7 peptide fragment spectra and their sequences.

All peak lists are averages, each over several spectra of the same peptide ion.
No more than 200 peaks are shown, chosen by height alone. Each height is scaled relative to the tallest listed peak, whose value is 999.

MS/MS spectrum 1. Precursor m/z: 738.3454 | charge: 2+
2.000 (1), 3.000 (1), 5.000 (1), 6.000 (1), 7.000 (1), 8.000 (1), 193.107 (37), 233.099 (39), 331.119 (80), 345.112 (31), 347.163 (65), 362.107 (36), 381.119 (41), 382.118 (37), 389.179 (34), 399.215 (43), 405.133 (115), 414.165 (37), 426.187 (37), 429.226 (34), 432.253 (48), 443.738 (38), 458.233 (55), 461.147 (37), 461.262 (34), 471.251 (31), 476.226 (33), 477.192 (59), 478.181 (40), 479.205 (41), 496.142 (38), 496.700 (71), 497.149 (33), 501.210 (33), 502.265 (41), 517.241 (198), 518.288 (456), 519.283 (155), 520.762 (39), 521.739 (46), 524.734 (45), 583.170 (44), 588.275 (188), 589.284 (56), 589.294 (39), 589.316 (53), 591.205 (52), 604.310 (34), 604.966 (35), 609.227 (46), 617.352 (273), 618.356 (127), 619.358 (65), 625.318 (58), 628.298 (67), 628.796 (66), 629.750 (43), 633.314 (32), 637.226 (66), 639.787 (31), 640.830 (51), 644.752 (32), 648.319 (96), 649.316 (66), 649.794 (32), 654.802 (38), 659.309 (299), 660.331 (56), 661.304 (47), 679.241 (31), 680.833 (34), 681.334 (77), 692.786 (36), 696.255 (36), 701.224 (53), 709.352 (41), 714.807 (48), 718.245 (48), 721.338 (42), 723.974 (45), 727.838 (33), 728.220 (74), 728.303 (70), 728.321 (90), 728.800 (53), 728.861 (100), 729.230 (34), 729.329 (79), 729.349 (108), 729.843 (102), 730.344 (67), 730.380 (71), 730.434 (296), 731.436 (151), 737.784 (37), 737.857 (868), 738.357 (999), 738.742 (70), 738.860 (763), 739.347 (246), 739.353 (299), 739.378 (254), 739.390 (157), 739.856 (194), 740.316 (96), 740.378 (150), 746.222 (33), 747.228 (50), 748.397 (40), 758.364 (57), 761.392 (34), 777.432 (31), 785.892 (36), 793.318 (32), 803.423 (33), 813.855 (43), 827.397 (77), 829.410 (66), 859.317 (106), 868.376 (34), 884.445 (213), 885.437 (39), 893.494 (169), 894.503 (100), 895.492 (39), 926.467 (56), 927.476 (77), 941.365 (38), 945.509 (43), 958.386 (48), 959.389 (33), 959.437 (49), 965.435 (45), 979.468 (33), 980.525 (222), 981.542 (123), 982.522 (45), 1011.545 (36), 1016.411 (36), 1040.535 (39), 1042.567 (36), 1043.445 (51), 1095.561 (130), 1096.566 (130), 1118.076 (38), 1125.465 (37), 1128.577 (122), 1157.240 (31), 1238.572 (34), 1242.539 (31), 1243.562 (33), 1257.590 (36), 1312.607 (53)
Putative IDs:
1. YGC[Carbamidomethyl]DSYLVGNLSK 99%
Ion assignments: 381.119 [b(3)+], 461.262 [y(4)+], 479.205 [internal DSYL], 496.142 [b(4)+], 518.288 [y(5)+], 519.283 [y(5)+ M+1], 583.170 [b(5)+], 617.352 [y(6)+], 618.356 [y(6)+ M+1], 619.358 [y(6)+ M+2], 628.298 [y(11)++], 628.796 [y(11)++ M+1], 718.245 [a(6)+], 728.220 [b(6)-H2O+], 730.434 [y(7)+], 731.436 [y(7)+ M+1], 746.222 [b(6)+], 859.317 [b(7)+], 893.494 [y(8)+], 894.503 [y(8)+ M+1], 895.492 [y(8)+ M+2], 958.386 [b(8)+], 959.389 [b(8)+ M+1], 980.525 [y(9)+], 981.542 [y(9)+ M+1], 1095.561 [y(10)+], 1096.566 [y(10)+ M+1], 1238.572 [y(11)-NH3+], 1242.539 [b(11)+], 1243.562 [b(11)+ M+1], 1312.607 [y(12)+]

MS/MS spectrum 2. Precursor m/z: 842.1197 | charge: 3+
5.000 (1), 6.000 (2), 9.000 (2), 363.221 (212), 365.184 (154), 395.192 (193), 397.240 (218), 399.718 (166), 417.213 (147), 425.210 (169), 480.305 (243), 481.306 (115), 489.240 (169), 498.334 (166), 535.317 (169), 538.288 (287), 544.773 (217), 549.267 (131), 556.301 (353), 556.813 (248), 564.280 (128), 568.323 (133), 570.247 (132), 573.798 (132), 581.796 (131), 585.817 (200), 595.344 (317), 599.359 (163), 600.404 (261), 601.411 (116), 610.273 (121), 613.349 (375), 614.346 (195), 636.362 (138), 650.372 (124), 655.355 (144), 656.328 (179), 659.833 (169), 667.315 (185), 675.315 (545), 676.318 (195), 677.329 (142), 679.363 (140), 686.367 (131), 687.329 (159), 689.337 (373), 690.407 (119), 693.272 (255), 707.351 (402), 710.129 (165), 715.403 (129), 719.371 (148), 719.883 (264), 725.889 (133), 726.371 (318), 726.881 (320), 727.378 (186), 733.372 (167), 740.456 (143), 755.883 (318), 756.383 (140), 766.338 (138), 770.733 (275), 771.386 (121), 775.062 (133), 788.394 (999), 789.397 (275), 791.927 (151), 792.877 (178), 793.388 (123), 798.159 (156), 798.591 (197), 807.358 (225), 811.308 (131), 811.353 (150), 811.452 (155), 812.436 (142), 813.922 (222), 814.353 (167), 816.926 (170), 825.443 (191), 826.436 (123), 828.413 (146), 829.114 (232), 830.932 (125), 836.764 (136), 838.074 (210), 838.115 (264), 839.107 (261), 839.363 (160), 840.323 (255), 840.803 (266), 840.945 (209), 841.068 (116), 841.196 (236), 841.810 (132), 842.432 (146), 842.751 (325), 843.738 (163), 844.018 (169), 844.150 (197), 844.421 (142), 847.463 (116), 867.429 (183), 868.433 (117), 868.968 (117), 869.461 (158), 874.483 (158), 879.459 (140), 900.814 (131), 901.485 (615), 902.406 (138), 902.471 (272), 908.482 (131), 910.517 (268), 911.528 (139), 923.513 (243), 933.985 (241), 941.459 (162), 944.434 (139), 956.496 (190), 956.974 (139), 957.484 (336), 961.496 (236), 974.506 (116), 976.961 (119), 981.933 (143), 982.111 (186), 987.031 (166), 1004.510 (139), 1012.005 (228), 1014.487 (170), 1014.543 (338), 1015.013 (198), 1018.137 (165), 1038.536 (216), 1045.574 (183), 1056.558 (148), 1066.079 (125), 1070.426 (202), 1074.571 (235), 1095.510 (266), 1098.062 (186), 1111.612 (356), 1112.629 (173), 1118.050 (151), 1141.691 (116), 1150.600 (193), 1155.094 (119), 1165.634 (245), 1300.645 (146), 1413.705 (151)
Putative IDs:
1. VTIALDPSLYPENPLIIWENAR 90%
Ion assignments: 480.305 [b(5)-H2O+], 481.306 [b(5)-H2O+ M+1], 489.240 [y(4)+], 498.334 [b(5)+], 556.301 [y(9)++], 595.344 [b(6)-H2O+], 613.349 [b(6)+], 614.346 [b(6)+ M+1], 675.315 [y(5)+], 676.318 [y(5)+ M+1], 677.329 [y(5)+ M+2], 687.329 [internal PSLYPE], 726.371 [y(12)++], 726.881 [y(12)++ M+1], 727.378 [y(12)++ M+2], 771.386 [y(6)-NH3+], 788.394 [y(6)+], 789.397 [y(6)+ M+1], 901.485 [y(7)+], 910.517 [b(9)+], 911.528 [b(9)+ M+1], 956.496 [y(16)++], 1014.543 [y(8)+], 1111.612 [y(9)+], 1112.629 [y(9)+ M+1], 1413.705 [b(13)+]

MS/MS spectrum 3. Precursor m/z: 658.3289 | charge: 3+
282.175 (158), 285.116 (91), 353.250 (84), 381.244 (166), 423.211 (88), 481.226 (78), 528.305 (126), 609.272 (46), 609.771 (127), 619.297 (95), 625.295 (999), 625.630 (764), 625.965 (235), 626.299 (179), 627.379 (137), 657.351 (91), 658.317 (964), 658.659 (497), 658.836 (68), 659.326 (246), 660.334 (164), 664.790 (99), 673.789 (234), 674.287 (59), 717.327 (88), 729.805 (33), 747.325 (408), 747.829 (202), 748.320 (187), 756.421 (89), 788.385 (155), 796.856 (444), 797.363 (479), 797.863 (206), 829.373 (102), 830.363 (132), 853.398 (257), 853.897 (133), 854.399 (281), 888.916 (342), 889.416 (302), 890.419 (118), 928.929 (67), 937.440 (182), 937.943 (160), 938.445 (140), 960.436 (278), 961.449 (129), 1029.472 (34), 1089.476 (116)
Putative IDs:
1. VPAIVFEQEN[Deamidated]GQEGGNKR 95%
Ion assignments: 282.175 [internal PAI], 353.250 [a(4)+], 381.244 [b(4)+], 423.211 [y(8)++], 528.305 [internal PAIVF], 609.272 [y(11)++], 625.295 [y(17)+++], 625.630 [y(17)+++ M+1], 625.965 [y(17)+++ M+2], 626.299 [y(17)+++ M+3], 627.379 [b(6)+], 657.351 [internal PAIVFE], 658.317 [prec+++], 658.659 [prec+++ M+1], 664.790 [y(12)-H2O++], 673.789 [y(12)++], 674.287 [y(12)++ M+1], 747.325 [y(13)++], 747.829 [y(13)++ M+1], 748.320 [y(13)++ M+2], 756.421 [b(7)+], 788.385 [y(7)+], 796.856 [y(14)++], 797.363 [y(14)++ M+1], 797.863 [y(14)++ M+2], 853.398 [y(15)++], 853.897 [y(15)++ M+1], 888.916 [y(16)++], 889.416 [y(16)++ M+1], 928.929 [y(17)-NH3++], 937.440 [y(17)++], 937.943 [y(17)++ M+1], 938.445 [y(17)++ M+2], 960.436 [y(9)+], 961.449 [y(9)+ M+1], 1089.476 [y(10)+]

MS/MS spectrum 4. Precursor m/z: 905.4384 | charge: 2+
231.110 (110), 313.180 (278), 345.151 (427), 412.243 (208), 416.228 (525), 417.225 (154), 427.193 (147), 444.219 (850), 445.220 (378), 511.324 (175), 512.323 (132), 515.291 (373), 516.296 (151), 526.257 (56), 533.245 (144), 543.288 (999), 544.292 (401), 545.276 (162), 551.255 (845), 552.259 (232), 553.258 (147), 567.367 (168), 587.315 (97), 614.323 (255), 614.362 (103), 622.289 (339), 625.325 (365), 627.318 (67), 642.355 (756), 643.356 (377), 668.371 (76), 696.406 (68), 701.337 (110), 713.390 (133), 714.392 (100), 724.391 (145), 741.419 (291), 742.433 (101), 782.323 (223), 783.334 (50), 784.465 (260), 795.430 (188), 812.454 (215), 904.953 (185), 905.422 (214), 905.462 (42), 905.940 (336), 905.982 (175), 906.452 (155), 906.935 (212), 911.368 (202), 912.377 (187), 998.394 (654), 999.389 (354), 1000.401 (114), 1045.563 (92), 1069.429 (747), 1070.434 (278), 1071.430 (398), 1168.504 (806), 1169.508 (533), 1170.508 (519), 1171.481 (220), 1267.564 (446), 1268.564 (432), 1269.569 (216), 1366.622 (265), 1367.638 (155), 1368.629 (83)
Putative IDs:
1. VMNVVVVASEC[Carbamidomethyl]APFC[Carbamidomethyl]K 99%
Ion assignments: 231.110 [b(2)+], 313.180 [internal NVV], 345.151 [b(3)+], 412.243 [internal NVVV], 416.228 [a(4)+], 417.225 [a(4)+ M+1], 427.193 [b(4)-NH3+], 444.219 [b(4)+], 445.220 [b(4)+ M+1], 515.291 [a(5)+], 516.296 [a(5)+ M+1], 526.257 [b(5)-NH3+], 533.245 [y(4)-H2O+], 543.288 [b(5)+], 544.292 [b(5)+ M+1], 551.255 [y(4)+], 552.259 [y(4)+ M+1], 553.258 [y(4)+ M+2], 614.362 [a(6)+], 622.289 [y(5)+], 625.325 [b(6)-NH3+], 642.355 [b(6)+], 643.356 [b(6)+ M+1], 724.391 [b(7)-NH3+], 741.419 [b(7)+], 742.433 [b(7)+ M+1], 782.323 [y(6)+], 783.334 [y(6)+ M+1], 784.465 [a(8)+], 795.430 [b(8)-NH3+], 812.454 [b(8)+], 905.422 [prec++], 911.368 [y(7)+], 912.377 [y(7)+ M+1], 998.394 [y(8)+], 999.389 [y(8)+ M+1], 1000.401 [y(8)+ M+2], 1069.429 [y(9)+], 1070.434 [y(9)+ M+1], 1168.504 [y(10)+], 1169.508 [y(10)+ M+1], 1170.508 [y(10)+ M+2], 1267.564 [y(11)+], 1268.564 [y(11)+ M+1], 1269.569 [y(11)+ M+2], 1366.622 [y(12)+], 1367.638 [y(12)+ M+1], 1368.629 [y(12)+ M+2]

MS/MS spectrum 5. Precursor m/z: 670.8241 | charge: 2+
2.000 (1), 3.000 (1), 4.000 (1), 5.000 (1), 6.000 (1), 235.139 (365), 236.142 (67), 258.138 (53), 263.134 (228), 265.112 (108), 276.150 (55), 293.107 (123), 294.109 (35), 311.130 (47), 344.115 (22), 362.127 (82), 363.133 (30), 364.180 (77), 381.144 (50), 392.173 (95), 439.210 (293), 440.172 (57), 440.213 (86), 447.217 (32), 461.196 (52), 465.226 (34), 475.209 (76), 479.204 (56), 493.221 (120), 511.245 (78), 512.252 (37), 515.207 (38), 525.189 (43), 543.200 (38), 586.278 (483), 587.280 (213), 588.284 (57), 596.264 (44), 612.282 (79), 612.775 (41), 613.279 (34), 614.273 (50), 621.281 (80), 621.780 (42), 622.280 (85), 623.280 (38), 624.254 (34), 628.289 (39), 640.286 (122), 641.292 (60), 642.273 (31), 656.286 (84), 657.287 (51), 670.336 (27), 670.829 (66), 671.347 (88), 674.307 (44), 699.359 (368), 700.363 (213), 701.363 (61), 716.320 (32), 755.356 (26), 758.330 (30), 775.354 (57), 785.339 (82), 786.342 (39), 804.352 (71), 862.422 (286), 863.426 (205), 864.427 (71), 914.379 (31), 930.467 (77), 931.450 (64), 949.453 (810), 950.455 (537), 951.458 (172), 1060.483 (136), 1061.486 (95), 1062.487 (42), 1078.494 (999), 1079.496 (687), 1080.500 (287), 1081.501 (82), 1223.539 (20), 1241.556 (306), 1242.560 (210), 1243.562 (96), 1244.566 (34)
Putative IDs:
1. VYESYLFYEK 99%
Ion assignments: 235.139 [a(2)+], 236.142 [a(2)+ M+1], 258.138 [y(2)-H2O+], 263.134 [b(2)+], 265.112 [internal YE-CO], 276.150 [y(2)+], 293.107 [internal YE], 294.109 [internal YE M+1], 311.130 [internal FY], 364.180 [a(3)+], 392.173 [b(3)+], 439.210 [y(3)+], 440.172 [internal FYE], 440.213 [y(3)+ M+1], 461.196 [b(4)-H2O+], 479.204 [b(4)+], 493.221 [internal ESYL], 511.245 [internal SYLF], 512.252 [internal SYLF M+1], 543.200 [internal YESY], 586.278 [y(4)+], 587.280 [internal YLFY], 588.284 [internal YLFY M+1], 612.282 [y(9)-H2O++], 612.775 [y(9)-NH3++], 613.279 [y(9)-NH3++ M+1], 614.273 [a(5)+], 621.281 [y(9)++], 621.780 [y(9)++ M+1], 624.254 [b(5)-H2O+], 642.273 [b(5)+], 699.359 [y(5)+], 700.363 [y(5)+ M+1], 701.363 [y(5)+ M+2], 755.356 [b(6)+], 862.422 [y(6)+], 863.426 [y(6)+ M+1], 864.427 [y(6)+ M+2], 931.450 [y(7)-H2O+], 949.453 [y(7)+], 950.455 [y(7)+ M+1], 951.458 [y(7)+ M+2], 1060.483 [y(8)-H2O+], 1061.486 [y(8)-H2O+ M+1], 1062.487 [y(8)-H2O+ M+2], 1078.494 [y(8)+], 1079.496 [y(8)+ M+1], 1080.500 [y(8)+ M+2], 1081.501 [y(8)+ M+3], 1223.539 [y(9)-H2O+], 1241.556 [y(9)+], 1242.560 [y(9)+ M+1], 1243.562 [y(9)+ M+2], 1244.566 [y(9)+ M+3]

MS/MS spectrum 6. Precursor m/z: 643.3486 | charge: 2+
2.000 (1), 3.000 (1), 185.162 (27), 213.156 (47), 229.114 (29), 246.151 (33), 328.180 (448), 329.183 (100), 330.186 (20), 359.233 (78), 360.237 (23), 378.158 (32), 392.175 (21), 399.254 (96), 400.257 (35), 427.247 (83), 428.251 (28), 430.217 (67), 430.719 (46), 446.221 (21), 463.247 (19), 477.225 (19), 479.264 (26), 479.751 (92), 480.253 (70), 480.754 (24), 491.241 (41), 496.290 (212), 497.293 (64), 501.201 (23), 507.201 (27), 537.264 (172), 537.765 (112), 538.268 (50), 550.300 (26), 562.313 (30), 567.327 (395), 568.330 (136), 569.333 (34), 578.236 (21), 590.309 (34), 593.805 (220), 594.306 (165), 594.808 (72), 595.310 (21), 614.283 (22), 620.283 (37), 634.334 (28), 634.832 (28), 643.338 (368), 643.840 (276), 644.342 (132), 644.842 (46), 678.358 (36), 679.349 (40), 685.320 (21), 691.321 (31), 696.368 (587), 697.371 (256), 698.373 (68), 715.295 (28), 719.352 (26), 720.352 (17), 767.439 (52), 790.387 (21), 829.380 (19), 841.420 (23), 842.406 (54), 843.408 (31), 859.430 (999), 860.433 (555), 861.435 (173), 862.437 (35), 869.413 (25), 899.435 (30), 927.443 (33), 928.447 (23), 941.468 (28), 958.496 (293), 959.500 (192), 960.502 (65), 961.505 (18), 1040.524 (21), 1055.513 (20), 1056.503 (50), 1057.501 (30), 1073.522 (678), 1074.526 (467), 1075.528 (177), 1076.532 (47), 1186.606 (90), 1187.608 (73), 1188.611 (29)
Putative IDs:
1. VLDVYEAHLAR 99%
Ion assignments: 185.162 [a(2)+], 213.156 [b(2)+], 229.114 [internal LD], 246.151 [y(2)+], 328.180 [b(3)+], 329.183 [b(3)+ M+1], 330.186 [b(3)+ M+2], 359.233 [y(3)+], 360.237 [y(3)+ M+1], 378.158 [internal DVY], 392.175 [internal VYE], 399.254 [a(4)+], 400.257 [a(4)+ M+1], 427.247 [b(4)+], 428.251 [b(4)+ M+1], 430.217 [y(7)++], 430.719 [y(7)++ M+1], 479.264 [y(4)-NH3+], 479.751 [y(8)++], 480.253 [y(8)++ M+1], 480.754 [y(8)++ M+2], 491.241 [internal LDVY], 496.290 [y(4)+], 497.293 [y(4)+ M+1], 501.201 [internal YEAH], 507.201 [internal DVYE], 537.264 [y(9)++], 537.765 [y(9)++ M+1], 538.268 [y(9)++ M+2], 550.300 [y(5)-NH3+], 562.313 [a(5)+], 567.327 [y(5)+], 568.330 [y(5)+ M+1], 569.333 [y(5)+ M+2], 590.309 [b(5)+], 593.805 [y(10)++], 594.306 [y(10)++ M+1], 594.808 [y(10)++ M+2], 595.310 [y(10)++ M+3], 634.334 [prec-H2O++], 634.832 [prec-H2O++ M+1], 643.338 [prec++], 643.840 [prec++ M+1], 644.342 [prec++ M+2], 644.842 [prec++ M+3], 678.358 [y(6)-H2O+], 679.349 [y(6)-NH3+], 696.368 [y(6)+], 697.371 [y(6)+ M+1], 698.373 [y(6)+ M+2], 719.352 [b(6)+], 720.352 [b(6)+ M+1], 790.387 [b(7)+], 841.420 [y(7)-H2O+], 842.406 [y(7)-NH3+], 843.408 [y(7)-NH3+ M+1], 859.430 [y(7)+], 860.433 [y(7)+ M+1], 861.435 [y(7)+ M+2], 862.437 [y(7)+ M+3], 927.443 [b(8)+], 928.447 [b(8)+ M+1], 941.468 [y(8)-NH3+], 958.496 [y(8)+], 959.500 [y(8)+ M+1], 960.502 [y(8)+ M+2], 961.505 [y(8)+ M+3], 1040.524 [b(9)+], 1055.513 [y(9)-H2O+], 1056.503 [y(9)-NH3+], 1057.501 [y(9)-NH3+ M+1], 1073.522 [y(9)+], 1074.526 [y(9)+ M+1], 1075.528 [y(9)+ M+2], 1076.532 [y(9)+ M+3], 1186.606 [y(10)+], 1187.608 [y(10)+ M+1], 1188.611 [y(10)+ M+2]

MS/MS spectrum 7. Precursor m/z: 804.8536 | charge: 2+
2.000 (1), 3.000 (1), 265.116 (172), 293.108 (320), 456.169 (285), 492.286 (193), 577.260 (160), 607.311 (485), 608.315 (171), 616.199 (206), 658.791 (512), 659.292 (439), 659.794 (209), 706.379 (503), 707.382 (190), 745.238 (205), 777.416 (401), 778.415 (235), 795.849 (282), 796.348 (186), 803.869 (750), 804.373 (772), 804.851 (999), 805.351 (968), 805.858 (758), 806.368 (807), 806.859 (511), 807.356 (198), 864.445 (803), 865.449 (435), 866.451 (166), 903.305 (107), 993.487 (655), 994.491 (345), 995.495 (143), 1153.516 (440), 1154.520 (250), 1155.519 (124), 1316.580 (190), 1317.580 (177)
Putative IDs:
1. YEYC[Carbamidomethyl]ESAVDFVAR 99%
Ion assignments: 265.116 [a(2)+], 293.108 [b(2)+], 456.169 [b(3)+], 492.286 [y(4)+], 577.260 [y(10)++], 607.311 [y(5)+], 608.315 [y(5)+ M+1], 616.199 [b(4)+], 658.791 [y(11)++], 659.292 [y(11)++ M+1], 659.794 [y(11)++ M+2], 706.379 [y(6)+], 707.382 [y(6)+ M+1], 745.238 [b(5)+], 777.416 [y(7)+], 778.415 [y(7)+ M+1], 804.851 [prec++], 805.351 [prec++ M+1], 805.858 [prec++ M+2], 806.368 [prec++ M+3], 864.445 [y(8)+], 865.449 [y(8)+ M+1], 866.451 [y(8)+ M+2], 903.305 [b(7)+], 993.487 [y(9)+], 994.491 [y(9)+ M+1], 995.495 [y(9)+ M+2], 1153.516 [y(10)+], 1154.520 [y(10)+ M+1], 1155.519 [y(10)+ M+2], 1316.580 [y(11)+], 1317.580 [y(11)+ M+1]

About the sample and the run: The sample was sourced from Zea mays. Fragmentation method: CID.